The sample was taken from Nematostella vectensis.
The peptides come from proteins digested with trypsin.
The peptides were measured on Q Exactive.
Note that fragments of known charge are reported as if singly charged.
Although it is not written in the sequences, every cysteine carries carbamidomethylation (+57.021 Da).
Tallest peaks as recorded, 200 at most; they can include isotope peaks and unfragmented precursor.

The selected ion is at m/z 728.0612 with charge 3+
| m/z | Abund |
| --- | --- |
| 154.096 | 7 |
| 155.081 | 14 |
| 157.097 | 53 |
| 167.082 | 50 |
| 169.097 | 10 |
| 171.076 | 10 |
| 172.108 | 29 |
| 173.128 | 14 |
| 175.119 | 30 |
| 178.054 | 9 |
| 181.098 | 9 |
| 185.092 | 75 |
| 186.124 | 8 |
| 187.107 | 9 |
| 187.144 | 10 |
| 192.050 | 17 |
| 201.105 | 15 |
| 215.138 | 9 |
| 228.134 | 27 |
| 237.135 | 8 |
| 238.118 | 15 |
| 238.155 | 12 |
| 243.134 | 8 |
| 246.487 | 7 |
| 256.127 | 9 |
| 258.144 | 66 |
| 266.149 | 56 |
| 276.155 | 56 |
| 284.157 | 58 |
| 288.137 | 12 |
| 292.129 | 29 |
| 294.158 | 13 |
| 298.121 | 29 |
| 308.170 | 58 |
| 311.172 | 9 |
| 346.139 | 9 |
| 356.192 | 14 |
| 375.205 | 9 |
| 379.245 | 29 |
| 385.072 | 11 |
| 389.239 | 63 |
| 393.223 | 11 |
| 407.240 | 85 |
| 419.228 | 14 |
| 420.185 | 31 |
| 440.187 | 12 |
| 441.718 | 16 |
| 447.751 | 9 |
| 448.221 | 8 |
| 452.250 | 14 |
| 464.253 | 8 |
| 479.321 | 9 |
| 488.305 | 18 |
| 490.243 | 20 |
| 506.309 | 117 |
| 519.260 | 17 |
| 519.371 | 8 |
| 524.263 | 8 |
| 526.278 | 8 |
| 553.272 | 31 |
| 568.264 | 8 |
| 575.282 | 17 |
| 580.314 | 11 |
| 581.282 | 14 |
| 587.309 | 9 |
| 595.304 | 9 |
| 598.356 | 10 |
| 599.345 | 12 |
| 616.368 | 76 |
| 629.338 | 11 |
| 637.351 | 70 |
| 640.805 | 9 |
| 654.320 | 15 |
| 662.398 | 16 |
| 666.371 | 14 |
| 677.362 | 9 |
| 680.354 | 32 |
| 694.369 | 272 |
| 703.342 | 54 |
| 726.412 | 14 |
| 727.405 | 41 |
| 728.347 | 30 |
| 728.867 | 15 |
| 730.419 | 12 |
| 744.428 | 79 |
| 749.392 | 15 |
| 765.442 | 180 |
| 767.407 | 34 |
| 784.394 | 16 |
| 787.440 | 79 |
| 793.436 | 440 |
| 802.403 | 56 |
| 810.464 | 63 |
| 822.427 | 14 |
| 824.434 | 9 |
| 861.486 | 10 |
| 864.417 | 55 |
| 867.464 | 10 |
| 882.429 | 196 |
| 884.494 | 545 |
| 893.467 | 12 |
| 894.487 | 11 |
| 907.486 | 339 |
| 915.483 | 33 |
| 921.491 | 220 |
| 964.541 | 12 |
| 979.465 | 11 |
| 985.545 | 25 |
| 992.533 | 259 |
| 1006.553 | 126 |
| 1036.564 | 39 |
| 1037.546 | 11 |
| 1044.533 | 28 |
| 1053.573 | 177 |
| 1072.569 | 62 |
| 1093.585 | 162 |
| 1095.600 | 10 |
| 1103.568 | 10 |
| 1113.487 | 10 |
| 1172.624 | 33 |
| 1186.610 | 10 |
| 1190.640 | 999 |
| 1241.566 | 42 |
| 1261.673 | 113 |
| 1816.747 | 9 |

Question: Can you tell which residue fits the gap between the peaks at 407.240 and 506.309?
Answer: The residue matching the gap of 99.069 is valine (V), residue mass 99.068.

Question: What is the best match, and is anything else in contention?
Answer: LGHVVMGVQAPSVYQQVIEK (firm)

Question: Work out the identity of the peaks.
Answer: 157.097 int. GV; 167.082 int. PS-H2O; 169.097 int. AP; 185.092 int. PS; 187.107 int. SV; 215.138 int. IE-CO; 228.134 int. VQ; 237.135 int. HV; 238.118 int. APS-H2O; 243.134 int. IE; 256.127 int. APS; 258.144 y(2)-H2O; 266.149 int. PSV-H2O; 276.155 y(2); 284.157 int. PSV; 288.137 int. VMG; 292.129 int. YQ; 294.158 int. GHV; 308.170 b(3); 356.192 int. QQV; 379.245 a(4); 389.239 y(3); 393.223 int. GHVV; 407.240 b(4); 420.185 int. YQQ; 452.250 b(9)-H2O++; 488.305 y(4); 506.309 b(5); 575.282 int. PSVYQ; 587.309 y(10)-NH3++; 598.356 y(5)-H2O; 599.345 y(5)-NH3; 616.368 y(5); 629.338 b(13)-H2O++; 637.351 b(6); 666.371 a(7); 694.369 b(7); 703.342 int. PSVYQQ; 726.412 y(6)-H2O; 744.428 y(6); 765.442 a(8); 793.436 b(8); 907.486 y(7); 921.491 b(9); 964.541 a(10); 992.533 b(10); 1006.553 y(8); 1072.569 b(11)-NH3; 1093.585 y(9); 1172.624 y(10)-H2O; 1190.640 y(10); 1261.673 y(11)

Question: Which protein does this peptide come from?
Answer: Eukaryotic translation initiation factor 3 subunit E (v1g163572, A7RWP6), residues 386 to 405.

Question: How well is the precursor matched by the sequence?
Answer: Compared with the calculated m/z (728.0611), the error amounts to +0.1 ppm.